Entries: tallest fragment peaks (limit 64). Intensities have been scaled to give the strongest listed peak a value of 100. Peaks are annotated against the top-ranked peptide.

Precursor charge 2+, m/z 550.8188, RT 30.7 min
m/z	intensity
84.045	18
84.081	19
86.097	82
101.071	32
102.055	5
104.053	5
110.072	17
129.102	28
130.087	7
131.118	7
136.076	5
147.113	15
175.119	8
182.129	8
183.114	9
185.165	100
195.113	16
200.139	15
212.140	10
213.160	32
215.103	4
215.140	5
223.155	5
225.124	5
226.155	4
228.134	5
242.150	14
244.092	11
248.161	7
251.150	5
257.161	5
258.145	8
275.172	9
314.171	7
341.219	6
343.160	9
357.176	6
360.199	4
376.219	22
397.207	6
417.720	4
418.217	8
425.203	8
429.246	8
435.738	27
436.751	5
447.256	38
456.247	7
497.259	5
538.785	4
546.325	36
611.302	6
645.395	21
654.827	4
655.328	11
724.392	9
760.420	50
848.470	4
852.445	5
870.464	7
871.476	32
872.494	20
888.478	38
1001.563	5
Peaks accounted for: y1 at 147.113; y2 at 275.172; y3 at 376.219; y4 at 447.256; y5 at 546.325; y6 at 645.395; y7 at 760.420; y8 at 888.478; y9 at 1001.563; b2 at 213.160; b3 at 341.219; b4 at 456.247; y1-H2O at 129.102; y1-NH3 at 130.087; y2-H2O at 257.161; y2-NH3 at 258.145; y4-H2O at 429.246; y8-H2O at 870.464; y8-H2O++ at 435.738; a2 at 185.165; int DV at 215.103; int LQ at 242.150; int QD at 244.092; int DVV at 314.171; int QDV at 343.160; int LQD at 357.176; Imm-Q-NH3 at 84.045; Imm-K-NH3 at 84.081; Imm-L/I at 86.097; Imm-Q at 101.071
ID: VLQDVVATQK (99%)
Modifications: none
Chemical formula: C48H85N13O16
Theoretical neutral mass: 1099.6237 Da
Error: -0.6 ppm
Intensity explained: 71%
Backbone bonds with an ion: 9 of 9
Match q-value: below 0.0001
Protein match: Obscurin (Obscn, A2AAJ9)
Protein positions: 2604-2613
Stretches of unproven order: none

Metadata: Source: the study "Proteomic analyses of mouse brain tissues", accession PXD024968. The sample comes from Mus musculus. Protein digestion was performed with trypsin. The measurements used Q Exactive HF as the mass spectrometer and HCD for fragmentation.